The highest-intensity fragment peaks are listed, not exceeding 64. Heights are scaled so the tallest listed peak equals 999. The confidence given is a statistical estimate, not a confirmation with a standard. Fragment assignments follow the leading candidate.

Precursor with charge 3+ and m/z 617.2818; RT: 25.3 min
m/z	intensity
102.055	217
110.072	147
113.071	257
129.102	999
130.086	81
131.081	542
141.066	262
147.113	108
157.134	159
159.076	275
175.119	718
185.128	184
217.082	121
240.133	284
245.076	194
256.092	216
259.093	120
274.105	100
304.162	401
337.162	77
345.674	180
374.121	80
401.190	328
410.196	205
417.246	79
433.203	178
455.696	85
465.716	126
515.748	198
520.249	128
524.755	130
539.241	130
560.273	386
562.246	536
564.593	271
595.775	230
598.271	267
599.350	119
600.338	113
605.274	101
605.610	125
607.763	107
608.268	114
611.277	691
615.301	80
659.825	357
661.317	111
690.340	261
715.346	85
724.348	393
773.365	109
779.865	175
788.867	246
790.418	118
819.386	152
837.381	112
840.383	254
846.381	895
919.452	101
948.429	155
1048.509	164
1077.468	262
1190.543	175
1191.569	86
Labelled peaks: {"y1": 175.119, "y2": 304.162, "y3": 433.203, "y4": 562.246, "y5": 690.340, "y5++": 345.674, "y6": 819.386, "y6++": 410.196, "y7": 948.429, "y8": 1077.468, "y8++": 539.241, "y9": 1190.543, "y9++": 595.775, "y10++": 659.825, "y11++": 724.348, "y12++": 788.867, "y13++": 846.381, "y13+++": 564.593, "y14+++": 598.271, "b2": 159.076, "b3": 274.105, "b7": 773.365, "y5-NH3++": 337.162, "y6-H2O++": 401.190, "y7-H2O++": 465.716, "y11-H2O++": 715.346, "y12-H2O++": 779.865, "y13-H2O++": 837.381, "b2-H2O": 141.066, "b3-H2O": 256.092, "a2": 131.081, "prec-H2O+++": 611.277, "int(TD)": 217.082, "int(DE)": 245.076, "int(EE)": 259.093, "int(DEE)": 374.121, "immonium E": 102.055}
Candidate peptides:
1. GTDEEKIEEEKEEER	firm
Modified residues: none | Formula: C74H120N20O35 | Precursor neutral mass: 1848.824 Da | Order taken from the database: none

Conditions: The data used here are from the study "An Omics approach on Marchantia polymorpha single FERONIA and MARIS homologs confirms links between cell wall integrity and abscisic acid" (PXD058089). The sample was taken from Marchantia polymorpha. Recorded for this sample: run type: fraction series; material: thallus with rhizoids; pooled conditions: Tak-1, Tak-2, Mpfer-1, Mpmri-1; extract: strong cation exchange fractionation; fraction: SCX fraction 7. Protein digestion was performed with trypsin. Mass spectrometer Q Exactive Plus, fragmentation HCD.